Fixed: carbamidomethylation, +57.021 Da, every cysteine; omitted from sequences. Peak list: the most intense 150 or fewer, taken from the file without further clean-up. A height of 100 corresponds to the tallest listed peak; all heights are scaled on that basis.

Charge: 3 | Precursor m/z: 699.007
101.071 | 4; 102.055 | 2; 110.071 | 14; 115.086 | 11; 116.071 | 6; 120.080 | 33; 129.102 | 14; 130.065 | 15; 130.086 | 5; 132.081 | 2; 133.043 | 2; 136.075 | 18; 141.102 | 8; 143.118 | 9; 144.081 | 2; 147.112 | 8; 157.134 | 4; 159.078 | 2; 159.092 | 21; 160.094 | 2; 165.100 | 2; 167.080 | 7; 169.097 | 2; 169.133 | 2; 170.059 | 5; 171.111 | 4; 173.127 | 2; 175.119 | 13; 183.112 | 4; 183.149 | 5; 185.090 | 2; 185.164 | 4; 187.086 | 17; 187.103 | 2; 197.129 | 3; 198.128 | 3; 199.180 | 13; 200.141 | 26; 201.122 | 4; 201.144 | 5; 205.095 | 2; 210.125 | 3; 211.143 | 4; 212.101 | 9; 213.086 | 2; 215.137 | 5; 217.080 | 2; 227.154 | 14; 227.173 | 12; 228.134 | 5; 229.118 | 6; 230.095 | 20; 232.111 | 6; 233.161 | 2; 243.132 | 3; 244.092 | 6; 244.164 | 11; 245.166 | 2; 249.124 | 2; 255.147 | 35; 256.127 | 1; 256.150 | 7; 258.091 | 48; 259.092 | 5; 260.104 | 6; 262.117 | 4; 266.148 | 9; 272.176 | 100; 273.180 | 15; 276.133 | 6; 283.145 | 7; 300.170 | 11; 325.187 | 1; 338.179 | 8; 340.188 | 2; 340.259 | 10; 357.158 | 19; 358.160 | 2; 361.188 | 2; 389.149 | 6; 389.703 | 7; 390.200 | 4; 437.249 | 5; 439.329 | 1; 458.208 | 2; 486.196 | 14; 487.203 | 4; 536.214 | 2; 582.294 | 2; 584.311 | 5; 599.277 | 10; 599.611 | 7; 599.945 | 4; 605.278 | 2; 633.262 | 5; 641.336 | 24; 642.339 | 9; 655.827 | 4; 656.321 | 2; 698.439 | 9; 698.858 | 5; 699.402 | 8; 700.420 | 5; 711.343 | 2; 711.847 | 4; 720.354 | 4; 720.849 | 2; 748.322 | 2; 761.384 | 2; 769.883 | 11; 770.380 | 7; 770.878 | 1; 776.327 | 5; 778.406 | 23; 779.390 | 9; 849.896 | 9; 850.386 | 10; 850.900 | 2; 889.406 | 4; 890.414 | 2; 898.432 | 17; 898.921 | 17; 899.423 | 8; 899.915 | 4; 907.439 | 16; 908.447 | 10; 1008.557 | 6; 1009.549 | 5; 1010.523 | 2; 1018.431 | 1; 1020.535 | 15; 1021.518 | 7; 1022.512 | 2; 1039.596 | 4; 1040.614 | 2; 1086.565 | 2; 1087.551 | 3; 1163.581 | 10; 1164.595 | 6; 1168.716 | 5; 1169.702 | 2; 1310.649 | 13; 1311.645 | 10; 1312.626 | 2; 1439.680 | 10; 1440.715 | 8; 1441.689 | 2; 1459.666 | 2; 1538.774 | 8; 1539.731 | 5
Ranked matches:
- WIPCVEFE(me)LEHGFVYR | 90%
Elemental formula: C100H139N23O25S
Calculated mass: 2094.0033 Da
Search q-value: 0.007
Residues the ladder does not order: W1-I2
Ion assignments:
175.119,y1
338.179,y2
437.249,y3
584.311,y4
641.336,y5
778.406,y6
389.703,y6^2
907.439,y7
1020.535,y8
1163.581,y9
582.294,y9^2
1310.649,y10
655.827,y10^2
1439.680,y11
720.354,y11^2
1538.774,y12
769.883,y12^2
849.896,y13^2
898.432,y14^2
300.170,b2
761.384,y6-17
711.343,y11-18^2
711.847,y11-17^2
889.406,y14-18^2
272.176,a2
183.149,int. IP-28
201.122,int. VE-28
205.095,int. GF
211.143,int. IP
215.137,int. LE-28
229.118,int. VE
230.095,int. PC-28
232.111,int. CV-28
243.132,int. LE
258.091,int. PC
260.104,int. CV
357.158,int. PCV
389.149,int. CVE
536.214,int. CVEF
776.327,int. PCVEFE(me)
102.055,Imm-E
110.071,Imm-H
120.080,Imm-F
133.043,Imm-C(cam)
136.075,Imm-Y
159.092,Imm-W
160.094,Imm-W+i
259.092,int. PC+i
273.180,a2+i
358.160,int. PCV+i
642.339,y5+i
720.849,y11^2+i
770.380,y12^2+i
770.878,y12^2+2i
908.447,y7+i
1311.645,y10+i

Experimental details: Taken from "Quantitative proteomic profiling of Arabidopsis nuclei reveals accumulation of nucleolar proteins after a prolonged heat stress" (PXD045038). Material from Arabidopsis thaliana was analysed. Conditions of this sample: strain: Col-0; material: seedling nuclei; time: 15-day-old seedlings; medium: MS medium with 1% sucrose; extract: nuclear protein extract. Protease for the digest: trypsin. The instrument was Q Exactive Plus.